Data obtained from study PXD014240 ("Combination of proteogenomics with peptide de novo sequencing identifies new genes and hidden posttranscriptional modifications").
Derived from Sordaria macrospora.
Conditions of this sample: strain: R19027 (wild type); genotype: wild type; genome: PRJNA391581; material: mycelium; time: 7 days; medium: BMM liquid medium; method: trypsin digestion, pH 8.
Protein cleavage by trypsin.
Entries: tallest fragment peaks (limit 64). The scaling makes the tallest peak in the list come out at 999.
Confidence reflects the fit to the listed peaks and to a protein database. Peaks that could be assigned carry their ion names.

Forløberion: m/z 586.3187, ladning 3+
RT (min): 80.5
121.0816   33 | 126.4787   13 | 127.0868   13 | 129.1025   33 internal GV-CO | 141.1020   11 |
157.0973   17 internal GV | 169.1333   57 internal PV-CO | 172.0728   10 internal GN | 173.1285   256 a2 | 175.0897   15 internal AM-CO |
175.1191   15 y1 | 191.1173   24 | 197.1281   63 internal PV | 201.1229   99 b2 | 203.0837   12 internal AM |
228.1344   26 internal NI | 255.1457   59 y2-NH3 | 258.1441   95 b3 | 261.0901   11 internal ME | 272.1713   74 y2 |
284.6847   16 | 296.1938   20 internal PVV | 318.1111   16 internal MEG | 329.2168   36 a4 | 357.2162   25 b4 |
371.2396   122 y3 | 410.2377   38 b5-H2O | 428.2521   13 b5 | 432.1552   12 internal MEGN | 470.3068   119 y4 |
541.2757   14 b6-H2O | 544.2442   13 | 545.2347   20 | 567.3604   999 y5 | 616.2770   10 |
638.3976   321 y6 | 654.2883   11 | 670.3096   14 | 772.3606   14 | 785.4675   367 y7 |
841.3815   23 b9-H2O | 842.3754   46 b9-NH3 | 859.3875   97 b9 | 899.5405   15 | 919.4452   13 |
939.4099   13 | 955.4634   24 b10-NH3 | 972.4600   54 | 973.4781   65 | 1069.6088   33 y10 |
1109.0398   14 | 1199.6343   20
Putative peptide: SLGVAMEGNIFAPVVPR (near certain, 99%)
Chemical formula: C79H129N21O22S; Calculated monoisotopic mass: 1755.9342 Da; Error: +0.1 ppm; Organism: Sordaria macrospora; Residues whose order the peaks leave open: S1-L2, M6-E7, G8-N9